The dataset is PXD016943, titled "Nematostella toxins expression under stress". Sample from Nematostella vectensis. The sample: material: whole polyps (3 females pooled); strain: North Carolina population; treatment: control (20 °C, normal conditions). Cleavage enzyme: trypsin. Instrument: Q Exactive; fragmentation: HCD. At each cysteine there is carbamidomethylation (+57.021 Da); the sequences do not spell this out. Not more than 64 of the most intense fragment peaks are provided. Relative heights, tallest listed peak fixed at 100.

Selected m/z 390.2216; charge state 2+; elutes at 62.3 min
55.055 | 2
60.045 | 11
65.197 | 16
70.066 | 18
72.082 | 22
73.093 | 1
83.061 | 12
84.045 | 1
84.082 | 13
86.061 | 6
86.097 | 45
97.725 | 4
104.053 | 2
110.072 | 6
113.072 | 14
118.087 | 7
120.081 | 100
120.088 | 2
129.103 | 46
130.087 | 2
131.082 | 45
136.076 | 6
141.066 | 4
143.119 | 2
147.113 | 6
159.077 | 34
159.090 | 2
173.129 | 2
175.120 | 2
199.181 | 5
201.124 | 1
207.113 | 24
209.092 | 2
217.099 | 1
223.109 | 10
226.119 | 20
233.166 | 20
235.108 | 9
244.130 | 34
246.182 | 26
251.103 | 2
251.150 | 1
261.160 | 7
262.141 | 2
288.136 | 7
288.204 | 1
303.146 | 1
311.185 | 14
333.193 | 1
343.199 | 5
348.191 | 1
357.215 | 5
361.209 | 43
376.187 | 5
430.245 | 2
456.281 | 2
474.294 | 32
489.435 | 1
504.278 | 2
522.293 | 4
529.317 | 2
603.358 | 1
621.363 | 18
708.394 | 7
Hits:
* ASVLFDK (tentative, 45%)
* ASVIFDK (tentative, 45%)
Precursor neutral mass: 778.429 Da
Peak assignments for the first candidate:
y1 +K	147.11
y2 +D	262.14
y4 +LF	522.29
y5 +V	621.36
y5^2+	311.19
y6 +S	708.39
b2 +AS	159.08
y1-18	129.10
y1-17	130.09
y2-18	244.13
y4-18	504.28
y5-18	603.36
b2-18	141.07
a2	131.08
internal LF-28	233.17
internal LF	261.16
internal LFD	376.19
S immonium	60.05
V immonium	72.08
K-17 immonium	84.08
L/I immonium	86.10
F immonium	120.08